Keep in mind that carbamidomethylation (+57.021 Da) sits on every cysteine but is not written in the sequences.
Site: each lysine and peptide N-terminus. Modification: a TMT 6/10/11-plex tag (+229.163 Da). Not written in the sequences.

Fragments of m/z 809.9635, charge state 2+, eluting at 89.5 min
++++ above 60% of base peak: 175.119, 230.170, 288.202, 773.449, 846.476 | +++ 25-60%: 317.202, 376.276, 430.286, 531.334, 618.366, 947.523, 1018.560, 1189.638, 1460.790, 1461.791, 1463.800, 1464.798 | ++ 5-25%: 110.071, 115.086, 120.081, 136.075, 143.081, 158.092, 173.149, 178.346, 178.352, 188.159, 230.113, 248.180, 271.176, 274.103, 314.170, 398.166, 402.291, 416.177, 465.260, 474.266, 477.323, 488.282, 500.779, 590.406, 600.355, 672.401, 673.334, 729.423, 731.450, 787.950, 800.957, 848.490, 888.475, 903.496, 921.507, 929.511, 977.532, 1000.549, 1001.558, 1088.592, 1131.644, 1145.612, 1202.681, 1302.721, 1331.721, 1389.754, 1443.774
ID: SLTSLDTALAELR (confidence 99%)
PTMs: only the fixed ones
Formula: C67[13C]4H124N17[15N]O24
Matched intensity: 64%
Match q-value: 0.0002
Fragment ions: 158.092 = y1-NH3 | 175.119 = y1 | 230.170 = intact tag | 271.176 = y2-NH3 | 288.202 = y2 | 314.170 = LAE internal | 317.202 = b1 | 402.291 = a2 | 430.286 = b2 | 488.282 = y4 | 531.334 = b3 | 600.355 = b4-H2O | 618.366 = b4 | 672.401 = y6 | 731.450 = b5 | 773.449 = y7 | 800.957 = p-H2O++ | 846.476 = b6 | 888.475 = y8 | 929.511 = b7-H2O | 947.523 = b7 | 1000.549 = b8-H2O | 1001.558 = y9 | 1018.560 = b8 | 1088.592 = y10 | 1131.644 = b9 | 1189.638 = y11 | 1202.681 = b10 | 1302.721 = y12 | 1331.721 = b11

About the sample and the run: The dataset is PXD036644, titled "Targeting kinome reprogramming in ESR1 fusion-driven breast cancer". The study's record names Homo sapiens and Mus musculus. Conditions of this sample: material: patient-derived xenograft tumor; clinical group: ER-positive breast cancer; fraction: 05. The protease here was trypsin. Run on LTQ Orbitrap, fragmented with HCD.